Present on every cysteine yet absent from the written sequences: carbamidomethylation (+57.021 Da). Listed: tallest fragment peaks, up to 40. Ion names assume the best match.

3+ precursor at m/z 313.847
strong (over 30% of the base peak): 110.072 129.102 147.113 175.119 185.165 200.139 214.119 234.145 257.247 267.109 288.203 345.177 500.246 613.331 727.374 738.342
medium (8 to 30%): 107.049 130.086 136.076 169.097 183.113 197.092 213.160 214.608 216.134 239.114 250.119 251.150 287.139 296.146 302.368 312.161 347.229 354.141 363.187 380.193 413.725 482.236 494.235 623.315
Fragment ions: y1 (147.113) | y2 (234.145) | y3 (363.187) | y4 (500.246) | y5 (613.331) | y6 (727.374) | y7 2+ (413.725) | b2 (213.160) | y1-H2O (129.102) | y1-NH3 (130.086) | y2-H2O (216.134) | y3-H2O (345.177) | y4-H2O (482.236) | a2 (185.165) | internal VN (214.119) | internal HE-CO (239.114) | internal IH (251.150) | internal HE (267.109) | internal HES (354.141) | internal IHE (380.193) | internal NIHE (494.235) | imm H (110.072)
Call: LVNIHESK
Probability correct: 99%
Other possibilities: -
PTMs: none | Elemental formula: C41H70N12O13 | Calculated mass: 938.5185 Da | Bonds covered: 7 of 7

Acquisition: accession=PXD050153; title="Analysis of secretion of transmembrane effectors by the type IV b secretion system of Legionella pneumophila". organism=Legionella pneumophila. The sample was digested using trypsin. Peptides were fragmented with HCD and the spectra were recorded on Q Exactive.